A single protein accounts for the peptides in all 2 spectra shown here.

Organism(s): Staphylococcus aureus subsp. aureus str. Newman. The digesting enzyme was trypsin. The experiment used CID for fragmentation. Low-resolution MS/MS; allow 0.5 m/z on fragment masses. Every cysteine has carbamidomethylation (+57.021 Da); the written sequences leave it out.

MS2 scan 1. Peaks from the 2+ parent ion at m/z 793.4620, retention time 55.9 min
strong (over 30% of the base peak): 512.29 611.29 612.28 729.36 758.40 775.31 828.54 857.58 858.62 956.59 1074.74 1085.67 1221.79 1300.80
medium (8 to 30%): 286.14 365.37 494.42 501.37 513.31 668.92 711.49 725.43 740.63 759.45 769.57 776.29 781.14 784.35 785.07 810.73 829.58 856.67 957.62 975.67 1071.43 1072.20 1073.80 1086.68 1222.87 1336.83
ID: K(+8)LDK(+8)EVVFVPETR(+10)
Probability: 99%
Lower-ranked matches: none found
Labelled peaks: {"y8": 956.59, "y6": 758.40, "y7": 857.58, "b9": 1074.74, "y9": 1085.67, "y4": 512.29, "y5": 611.29, "b11": 1300.80, "b7": 828.54, "y10": 1221.79, "b6": 729.36, "y7 M+1": 858.62, "y2": 286.14, "b8": 975.67, "y6 M+1": 759.45, "parent-H2O²⁺": 784.35, "y12²⁺": 725.43, "b6-H2O": 711.49, "y9 M+1": 1086.68, "b4": 501.37, "y11": 1336.83, "y10 M+1": 1222.87, "b3": 365.37, "y4 M+1": 513.31, "b7 M+1": 829.58, "y11²⁺": 668.92}

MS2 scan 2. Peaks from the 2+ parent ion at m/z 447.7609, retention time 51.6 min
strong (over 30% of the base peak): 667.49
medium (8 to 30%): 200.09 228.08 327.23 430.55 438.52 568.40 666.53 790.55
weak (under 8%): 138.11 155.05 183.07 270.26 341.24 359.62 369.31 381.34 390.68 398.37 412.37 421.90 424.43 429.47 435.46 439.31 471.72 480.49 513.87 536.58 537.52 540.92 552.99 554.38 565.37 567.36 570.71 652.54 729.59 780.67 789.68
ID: NLVNIADK(+8)
Probability: 99%
Lower-ranked matches: none found
Labelled peaks: {"y6": 667.49, "y5": 568.40, "a2": 200.09, "b2": 228.08, "parent-H2O²⁺": 438.52, "b3": 327.23, "y7²⁺": 390.68, "y1": 155.05, "y3": 341.24}

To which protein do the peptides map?
Phosphoglycerate kinase (pgk, A6QF82).

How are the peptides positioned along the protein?
KLDKEVVFVPETR (84-96), NLVNIADK (212-219).

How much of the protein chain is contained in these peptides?
21 of the 396 residues, or 5%.